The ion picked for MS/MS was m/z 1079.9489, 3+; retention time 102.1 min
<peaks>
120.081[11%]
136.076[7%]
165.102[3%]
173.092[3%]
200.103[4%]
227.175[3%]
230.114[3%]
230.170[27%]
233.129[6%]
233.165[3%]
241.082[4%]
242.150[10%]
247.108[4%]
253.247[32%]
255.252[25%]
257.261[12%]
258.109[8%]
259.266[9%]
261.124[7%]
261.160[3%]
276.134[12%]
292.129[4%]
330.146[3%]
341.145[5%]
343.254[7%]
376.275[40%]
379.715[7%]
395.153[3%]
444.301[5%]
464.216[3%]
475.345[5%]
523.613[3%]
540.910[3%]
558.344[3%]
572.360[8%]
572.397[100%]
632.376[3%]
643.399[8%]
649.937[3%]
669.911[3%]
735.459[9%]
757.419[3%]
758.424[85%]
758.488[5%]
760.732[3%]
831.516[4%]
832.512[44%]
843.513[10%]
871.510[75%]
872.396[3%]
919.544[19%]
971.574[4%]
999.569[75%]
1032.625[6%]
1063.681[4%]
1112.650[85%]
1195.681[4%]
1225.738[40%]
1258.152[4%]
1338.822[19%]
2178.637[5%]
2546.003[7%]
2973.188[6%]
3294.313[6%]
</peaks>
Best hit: [TMT6plex]-ITQADIQLLLFQETAQYLSPYPVK[TMT6plex], 99%
Modified residues: a TMT 6/10/11-plex tag on the N-terminus and a TMT 6/10/11-plex tag on K24
Chemical formula: C146[13C]8H243N31[15N]2O42
Precursor mass error: +4.5 ppm
Share of listed intensity explained: 81%
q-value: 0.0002
Taxon: Pisum sativum
Fragment assignments:
572.397  y3
758.424  b5
1112.650  b8
999.569  b7
871.510  b6
832.512  y5
1225.738  b9
376.275  y1
230.170  intact tag
1338.822  b10
919.544  y6
276.134  int FQ
120.081  imm F
242.150  int IQ
843.513  a6
735.459  y4
643.399  b4
258.109  int QE
572.360  b3
136.076  imm Y
261.124  int PY
343.254  b1
1032.625  y7
233.129  int PY-CO
475.345  y2
444.301  b2
200.103  int QA
971.574  a7
1195.681  y8
292.129  int QY
227.175  int LL
173.092  int TA
233.165  int LF-CO
261.160  int LF
230.114  int TQ
464.216  int TAQY

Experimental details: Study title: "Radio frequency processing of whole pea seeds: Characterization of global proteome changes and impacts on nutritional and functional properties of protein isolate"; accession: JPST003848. Taxonomy: Lathyrus oleraceus subsp. oleraceus. Recorded for this sample: material: seed protein isolate. Digestion enzyme: trypsin. Data were collected on Q Exactive.